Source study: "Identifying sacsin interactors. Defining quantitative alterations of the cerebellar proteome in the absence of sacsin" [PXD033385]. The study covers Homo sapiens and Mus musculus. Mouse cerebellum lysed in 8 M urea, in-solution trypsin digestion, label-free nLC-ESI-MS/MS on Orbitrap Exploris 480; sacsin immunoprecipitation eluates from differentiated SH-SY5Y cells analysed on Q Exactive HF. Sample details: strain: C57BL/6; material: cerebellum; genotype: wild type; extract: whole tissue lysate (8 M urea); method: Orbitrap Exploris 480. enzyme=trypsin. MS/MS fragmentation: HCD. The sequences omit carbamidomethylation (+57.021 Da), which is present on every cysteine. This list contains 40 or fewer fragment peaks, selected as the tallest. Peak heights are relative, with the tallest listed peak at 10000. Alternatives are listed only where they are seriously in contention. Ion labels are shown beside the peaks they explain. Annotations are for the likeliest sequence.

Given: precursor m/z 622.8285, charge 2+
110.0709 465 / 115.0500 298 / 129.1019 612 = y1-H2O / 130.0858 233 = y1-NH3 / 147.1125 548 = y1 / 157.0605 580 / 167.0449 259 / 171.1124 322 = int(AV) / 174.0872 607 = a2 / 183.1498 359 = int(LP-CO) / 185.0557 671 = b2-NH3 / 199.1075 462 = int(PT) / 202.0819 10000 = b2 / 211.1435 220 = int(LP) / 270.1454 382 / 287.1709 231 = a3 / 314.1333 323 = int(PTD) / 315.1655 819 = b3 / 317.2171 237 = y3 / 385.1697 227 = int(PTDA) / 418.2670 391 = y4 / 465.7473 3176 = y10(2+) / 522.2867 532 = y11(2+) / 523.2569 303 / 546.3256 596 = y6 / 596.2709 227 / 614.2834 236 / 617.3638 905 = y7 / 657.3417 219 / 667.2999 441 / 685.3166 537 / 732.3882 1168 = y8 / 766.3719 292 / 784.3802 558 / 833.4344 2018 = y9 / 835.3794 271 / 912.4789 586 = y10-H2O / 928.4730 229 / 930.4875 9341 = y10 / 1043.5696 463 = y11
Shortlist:
- SNLPTDAGATAVK - 0.99
Monoisotopic mass: 1243.6408 Da
Intensity explained: 87%
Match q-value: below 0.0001
Protein match: Phosphatidylinositol 3,4,5-trisphosphate-dependent Rac exchanger 1 protein (Prex1, Q69ZK0)
Position in protein: 1507-1519
Organism: Mus musculus